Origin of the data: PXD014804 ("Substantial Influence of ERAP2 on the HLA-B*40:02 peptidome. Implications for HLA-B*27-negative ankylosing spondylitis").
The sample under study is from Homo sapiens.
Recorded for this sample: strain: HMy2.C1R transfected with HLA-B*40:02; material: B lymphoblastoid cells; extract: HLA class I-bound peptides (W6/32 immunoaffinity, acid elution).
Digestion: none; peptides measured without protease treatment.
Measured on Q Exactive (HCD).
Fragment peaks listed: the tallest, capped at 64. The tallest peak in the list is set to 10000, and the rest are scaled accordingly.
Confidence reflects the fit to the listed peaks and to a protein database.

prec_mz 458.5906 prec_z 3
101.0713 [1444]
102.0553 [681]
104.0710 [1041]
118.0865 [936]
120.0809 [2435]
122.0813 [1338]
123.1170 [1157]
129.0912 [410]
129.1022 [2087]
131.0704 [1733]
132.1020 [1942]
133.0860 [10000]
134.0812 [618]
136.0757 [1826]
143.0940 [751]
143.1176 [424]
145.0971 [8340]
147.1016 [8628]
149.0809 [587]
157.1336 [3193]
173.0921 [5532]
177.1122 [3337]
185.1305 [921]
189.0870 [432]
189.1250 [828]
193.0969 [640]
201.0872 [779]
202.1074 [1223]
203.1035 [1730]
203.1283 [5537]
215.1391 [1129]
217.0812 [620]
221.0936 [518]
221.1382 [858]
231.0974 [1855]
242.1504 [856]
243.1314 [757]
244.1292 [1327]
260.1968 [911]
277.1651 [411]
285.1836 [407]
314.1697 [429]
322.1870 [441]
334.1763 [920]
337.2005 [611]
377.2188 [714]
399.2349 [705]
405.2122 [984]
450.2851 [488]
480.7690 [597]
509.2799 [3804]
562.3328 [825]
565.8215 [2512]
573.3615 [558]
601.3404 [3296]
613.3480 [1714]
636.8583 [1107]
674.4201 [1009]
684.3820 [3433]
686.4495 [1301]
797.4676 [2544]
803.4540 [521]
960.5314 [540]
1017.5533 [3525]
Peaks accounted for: 322.19 y2; 450.29 y3; 613.35 y4; 684.38 y5; 797.47 y6; 399.23 y6++; 960.53 y7; 480.77 y7++; 1017.55 y8; 509.28 y8++; 565.82 y9++; 601.34 y10++; 636.86 y11++; 173.09 b2; 244.13 b3; 145.10 a2; 242.15 internal AIG; 334.18 internal IGY; 405.21 internal AIGY; 120.08 immonium F; 136.08 immonium Y
Best candidate: TAAIGYLAYKRF (high, 99%)
Modified residues: none | Chemical formula: C66H100N16O16 | Error: -0.3 ppm | Explained intensity: 42% | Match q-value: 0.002 | Taxon: Homo sapiens | Residues the ladder does not order: R11-F12